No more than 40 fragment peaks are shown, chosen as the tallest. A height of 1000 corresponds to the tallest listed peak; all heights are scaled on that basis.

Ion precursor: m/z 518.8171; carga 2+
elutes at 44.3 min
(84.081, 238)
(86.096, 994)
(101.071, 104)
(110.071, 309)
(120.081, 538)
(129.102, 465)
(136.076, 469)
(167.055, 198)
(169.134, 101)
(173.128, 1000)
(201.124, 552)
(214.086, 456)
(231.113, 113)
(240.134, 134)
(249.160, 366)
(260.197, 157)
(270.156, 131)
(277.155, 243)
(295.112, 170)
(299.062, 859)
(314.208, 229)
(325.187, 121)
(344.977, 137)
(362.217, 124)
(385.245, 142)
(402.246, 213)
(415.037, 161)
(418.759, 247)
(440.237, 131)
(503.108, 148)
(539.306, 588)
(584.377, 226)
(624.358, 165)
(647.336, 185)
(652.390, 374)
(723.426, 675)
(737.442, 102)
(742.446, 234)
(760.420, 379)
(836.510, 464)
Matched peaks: y3 = 402.246, y4 = 539.306, y4²⁺ = 270.156, y5 = 652.390, y6 = 723.426, y6²⁺ = 362.217, y7 = 836.510, y7²⁺ = 418.759, b2 = 201.124, b3 = 314.208, b4 = 385.245, a2 = 173.128, imm L/I = 86.096, imm Q = 101.071, imm H = 110.071
Leading candidate: SLLAIHQRV
Match confidence: 0.99
Mods: none
Elemental formula: C46H81N15O12
Monoisotopic mass: 1035.6189 Da
Precursor mass error: +0.7 ppm
Cleavages seen: 5 of 8
From protein: Zinc finger protein 628 (ZNF628, Q5EBL2)
Protein's organism: Homo sapiens
Order not shown by the fragments: S1-L2, Q7-V9

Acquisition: Taxon: Homo sapiens. The sample: run type: fraction series; strain: SK-N-MC expressing HLA-A*02:01; material: cells; health: Ewing sarcoma; treatment: interferon gamma; dose: 100 IU/mL; time: 24 h; extract: HLA class I peptides (bb7.2 immunoprecipitation); fraction: 9. Digestion: none; peptides measured without protease treatment. The peptide ions were fragmented by HCD; the mass spectrometer was Orbitrap Fusion.